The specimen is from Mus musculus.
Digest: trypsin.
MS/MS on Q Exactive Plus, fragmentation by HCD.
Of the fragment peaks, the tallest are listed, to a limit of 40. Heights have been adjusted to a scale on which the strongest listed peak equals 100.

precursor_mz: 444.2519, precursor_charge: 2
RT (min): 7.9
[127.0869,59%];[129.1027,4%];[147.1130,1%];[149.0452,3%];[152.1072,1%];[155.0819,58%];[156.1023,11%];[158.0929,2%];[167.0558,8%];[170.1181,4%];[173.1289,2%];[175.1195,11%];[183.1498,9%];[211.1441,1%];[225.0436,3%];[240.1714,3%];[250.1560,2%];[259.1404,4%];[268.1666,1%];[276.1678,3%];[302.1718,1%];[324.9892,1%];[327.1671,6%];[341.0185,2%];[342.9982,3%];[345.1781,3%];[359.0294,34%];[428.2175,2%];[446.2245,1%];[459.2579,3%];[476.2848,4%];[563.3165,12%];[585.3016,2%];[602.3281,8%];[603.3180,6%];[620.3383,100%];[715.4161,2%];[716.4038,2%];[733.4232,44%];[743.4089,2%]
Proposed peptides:
- GPIGSK[Lactyl]TR (more likely than not, 75%)
- anything else (less likely, 25%)
Observed mass: 886.489 Da
Peaks accounted for: {"127.09": "a2", "155.08": "b2", "158.09": "y1-NH3", "175.12": "y1", "183.15": "internal PI-CO", "211.14": "internal PI", "240.17": "a3", "250.16": "b3-H2O", "259.14": "y2-NH3", "268.17": "b3", "276.17": "y2", "302.17": "internal K[Lactyl]T", "327.17": "internal GSK[Lactyl]-H2O", "345.18": "internal GSK[Lactyl]", "446.22": "internal GSK[Lactyl]T", "459.26": "y3-NH3", "476.28": "y3", "563.32": "y4", "602.33": "y5-H2O", "603.32": "y5-NH3", "620.34": "y5", "715.42": "y6-H2O", "733.42": "y6"}